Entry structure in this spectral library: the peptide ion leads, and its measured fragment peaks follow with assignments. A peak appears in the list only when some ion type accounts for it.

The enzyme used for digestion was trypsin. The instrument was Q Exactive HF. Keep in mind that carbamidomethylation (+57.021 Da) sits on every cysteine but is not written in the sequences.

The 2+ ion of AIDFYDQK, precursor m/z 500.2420
120.081: 211 immonium F
129.103: 167 y(1)-H2O
130.087: 151 y(1)-NH3
136.076: 251 immonium Y
147.112: 179 y(1)
157.134: 999 a(2)
185.128: 126 b(2)
235.109: 111 int. DF-CO
257.160: 101 y(2)-H2O
258.145: 229 y(2)-NH3
263.102: 135 int. DF
275.170: 168 y(2)
390.202: 99 y(3)
553.260: 122 y(4)
700.329: 134 y(5)
815.354: 207 y(6)
Confidence: 0.99

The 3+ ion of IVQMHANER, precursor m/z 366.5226
110.072: 999 immonium H
175.122: 719 y(1)
185.165: 510 a(2)
209.105: 204 int. HA
228.134: 380 int. VQ
313.654: 639 y(5)^2+
418.204: 344 y(3)
434.198: 233 y(7)-H2O^2+
434.691: 248 y(7)-NH3^2+
489.240: 996 y(4)
626.302: 790 y(5)
757.346: 537 y(6)
Confidence: 0.99